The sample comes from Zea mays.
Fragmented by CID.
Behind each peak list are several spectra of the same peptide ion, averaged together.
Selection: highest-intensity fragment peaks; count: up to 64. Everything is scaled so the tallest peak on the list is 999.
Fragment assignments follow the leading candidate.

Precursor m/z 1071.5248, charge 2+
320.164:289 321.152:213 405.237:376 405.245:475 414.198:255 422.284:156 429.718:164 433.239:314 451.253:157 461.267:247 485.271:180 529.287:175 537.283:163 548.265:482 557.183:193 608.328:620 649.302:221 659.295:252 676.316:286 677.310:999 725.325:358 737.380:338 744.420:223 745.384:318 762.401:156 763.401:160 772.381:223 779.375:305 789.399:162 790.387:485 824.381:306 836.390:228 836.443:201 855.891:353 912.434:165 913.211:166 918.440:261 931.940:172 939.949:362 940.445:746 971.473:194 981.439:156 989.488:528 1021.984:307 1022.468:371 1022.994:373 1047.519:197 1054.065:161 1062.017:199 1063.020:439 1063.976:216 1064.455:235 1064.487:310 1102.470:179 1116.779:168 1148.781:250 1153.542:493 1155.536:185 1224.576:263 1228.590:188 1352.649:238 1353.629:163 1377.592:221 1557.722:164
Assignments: [(461.267, "y5"), (608.328, "y6"), (737.380, "y7"), (836.443, "y8"), (1153.542, "y11"), (1224.576, "y12"), (1352.649, "y13"), (940.445, "y18++"), (1021.984, "y19++"), (320.164, "b3"), (433.239, "b4"), (548.265, "b5"), (677.310, "b6"), (790.387, "b7"), (918.440, "b8"), (989.488, "b9"), (931.940, "y18-NH3++"), (659.295, "b6-H2O"), (772.381, "b7-H2O"), (971.473, "b9-H2O"), (405.245, "a4"), (762.401, "a7"), (1063.020, "precursor-NH3++"), (1022.468, "y19++ 13C"), (1353.629, "y13 13C")]
Candidate: VYGLN[+0.9840]EIQAGEMVEFASGVK
Confidence: confident
Mods: deamidation on N5
Theoretical neutral mass: 2141.0351 Da
Backbone bonds with an ion: 13 of 19
Protein match: ATP synthase subunit alpha, mitochondrial (ATPA, P05494)
Location: 43-62